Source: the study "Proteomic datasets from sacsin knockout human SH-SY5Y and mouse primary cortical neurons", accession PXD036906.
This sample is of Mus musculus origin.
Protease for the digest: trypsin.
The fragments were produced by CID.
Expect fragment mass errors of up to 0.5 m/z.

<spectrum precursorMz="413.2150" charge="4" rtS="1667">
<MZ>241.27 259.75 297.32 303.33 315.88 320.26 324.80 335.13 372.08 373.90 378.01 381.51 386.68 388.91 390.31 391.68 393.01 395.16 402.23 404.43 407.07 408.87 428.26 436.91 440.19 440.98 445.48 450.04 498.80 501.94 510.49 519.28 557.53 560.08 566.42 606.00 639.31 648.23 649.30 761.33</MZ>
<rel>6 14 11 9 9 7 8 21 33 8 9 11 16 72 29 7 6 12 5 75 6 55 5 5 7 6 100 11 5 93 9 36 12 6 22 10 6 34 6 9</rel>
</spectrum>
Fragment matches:
303.33: y2 +QR
440.19: y3 +H
639.31: y5 +AQ
320.26: y5++
388.91: y6++ +H
259.75: y6+++
445.48: y7++ +L
297.32: y7+++
501.94: y8++ +L
335.13: y8+++
566.42: y9++ +E
378.01: y9+++
390.31: b1 +[+229.1629]-C[+57.0215]
519.28: b2 +E
648.23: b3 +E
324.80: b3++
761.33: b4 +L
606.00: b8++
450.04: b9+++ +H
557.53: y9-H2O++
408.87: parent-H2O++++
649.30: b3 M+1
Top hit: [+229.1629]-C[+57.0215]EELLHAQHQR - confident, 99%
Elemental formula: C66[13C]4H113N22[15N]O21S | Calculated mass: 1648.8307 Da | Source protein: Coiled-coil domain-containing protein 91 (Ccdc91, Q9D8L5) | Position in protein: 248-258 | Taxon: Mus musculus | Measured neutral mass: 1648.831 Da | Order not fixed by the main ion series: A7-Q8, Q10-R11